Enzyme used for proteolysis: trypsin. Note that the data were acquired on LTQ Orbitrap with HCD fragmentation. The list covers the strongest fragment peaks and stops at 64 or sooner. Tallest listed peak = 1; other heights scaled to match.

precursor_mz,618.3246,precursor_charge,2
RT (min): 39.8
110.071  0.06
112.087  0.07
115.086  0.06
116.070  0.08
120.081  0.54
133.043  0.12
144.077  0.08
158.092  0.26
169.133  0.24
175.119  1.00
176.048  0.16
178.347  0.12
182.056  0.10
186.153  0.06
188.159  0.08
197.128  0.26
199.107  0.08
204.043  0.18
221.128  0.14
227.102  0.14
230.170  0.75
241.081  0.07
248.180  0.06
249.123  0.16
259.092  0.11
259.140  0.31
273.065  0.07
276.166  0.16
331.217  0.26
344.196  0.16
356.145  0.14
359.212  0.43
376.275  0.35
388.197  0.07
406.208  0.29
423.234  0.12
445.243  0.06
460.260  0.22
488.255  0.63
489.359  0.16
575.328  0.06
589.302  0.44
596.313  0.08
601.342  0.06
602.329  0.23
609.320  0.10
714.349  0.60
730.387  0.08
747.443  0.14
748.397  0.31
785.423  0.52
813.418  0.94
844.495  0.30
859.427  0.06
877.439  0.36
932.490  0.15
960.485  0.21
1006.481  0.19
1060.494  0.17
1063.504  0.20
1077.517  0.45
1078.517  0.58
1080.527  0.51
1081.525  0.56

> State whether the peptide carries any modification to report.
Yes, it bears a TMT 6/10/11-plex tag on the N-terminus.

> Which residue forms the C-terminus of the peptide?
Arginine, i.e. R.

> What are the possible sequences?
[+229.1629]-EEEPVFTR (98%)

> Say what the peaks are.
175.119 [y1+] | 276.166 [y2+] | 423.234 [y3+] | 748.397 [y6+] | 877.439 [y7+] | 359.212 [b1+] | 488.255 [b2+] | 714.349 [b4+] | 813.418 [b5+] | 960.485 [b6+] | 158.092 [y1-NH3+] | 259.140 [y2-NH3+] | 406.208 [y3-NH3+] | 601.342 [y5-H2O+] | 602.329 [y5-NH3+] | 730.387 [y6-H2O+] | 859.427 [y7-H2O+] | 331.217 [a1+] | 460.260 [a2+] | 589.302 [a3+] | 785.423 [a5+] | 932.490 [a6+] | 609.320 [precursor-H2O++] | 169.133 [internal-PV-CO] | 197.128 [internal-PV] | 199.107 [internal-EP-CO] | 221.128 [internal-FT-CO] | 227.102 [internal-EP] | 241.081 [internal-EE-H2O] | 249.123 [internal-FT] | 259.092 [internal-EE] | 344.196 [internal-PVF] | 356.145 [internal-EEP] | 445.243 [internal-PVFT] | 112.087 [immonium R-NH3] | 120.081 [immonium F] | 230.170 [whole tag]

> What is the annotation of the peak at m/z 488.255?
The peak at m/z 488.255 comes from b2+, that is, the first 2 residues (EE), charge 1+.

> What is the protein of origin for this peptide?
Protein PRRC2C (PRRC2C, Q9Y520, Homo sapiens), residues 623 to 630.